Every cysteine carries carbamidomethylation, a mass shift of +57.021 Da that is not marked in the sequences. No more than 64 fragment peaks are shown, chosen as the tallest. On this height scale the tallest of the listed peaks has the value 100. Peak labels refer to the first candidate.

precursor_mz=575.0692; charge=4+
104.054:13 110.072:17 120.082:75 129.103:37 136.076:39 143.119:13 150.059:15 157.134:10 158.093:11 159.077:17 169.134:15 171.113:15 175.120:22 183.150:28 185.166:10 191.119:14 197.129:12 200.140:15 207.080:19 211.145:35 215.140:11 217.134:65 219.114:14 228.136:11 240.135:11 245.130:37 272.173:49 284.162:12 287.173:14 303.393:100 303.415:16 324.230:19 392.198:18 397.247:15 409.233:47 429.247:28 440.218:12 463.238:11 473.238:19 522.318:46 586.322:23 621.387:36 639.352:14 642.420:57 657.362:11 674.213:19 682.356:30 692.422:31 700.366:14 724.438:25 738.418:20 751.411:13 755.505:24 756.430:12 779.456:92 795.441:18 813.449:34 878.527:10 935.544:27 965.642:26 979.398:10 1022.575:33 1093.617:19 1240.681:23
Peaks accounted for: 175.120 y1 | 272.173 y2 | 409.233 y3 | 522.318 y4 | 621.387 y5 | 692.422 y6 | 779.456 y7 | 878.527 y8 | 935.544 y9 | 1022.575 y10 | 1093.617 y11 | 1240.681 y12 | 228.136 b2 | 700.366 b7 | 813.449 b8 | 158.093 y1-NH3 | 682.356 b7-H2O | 795.441 b8-H2O | 200.140 a2 | 143.119 internal AV-CO | 159.077 internal AS | 171.113 internal AV | 183.150 internal LP-CO | 191.119 internal FA-CO | 211.145 internal LP | 217.134 internal PF-CO | 219.114 internal FA | 245.130 internal PF | 392.198 internal PFF | 463.238 internal PFFA | 110.072 imm H | 120.082 imm F
Best candidate: NLKEGASLPFFASGVSAVIHPR (firm)
PTMs: none
Matched intensity: 58%
Bond coverage: 15 of 21
Precursor neutral mass: 2296.248 Da
Order not fixed by the main ion series: N1-L2, K3-S7, P9-F10

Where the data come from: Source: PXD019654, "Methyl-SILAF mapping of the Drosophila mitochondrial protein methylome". Species of origin: Drosophila melanogaster. Protease: trypsin. Precursor fragmentation: HCD.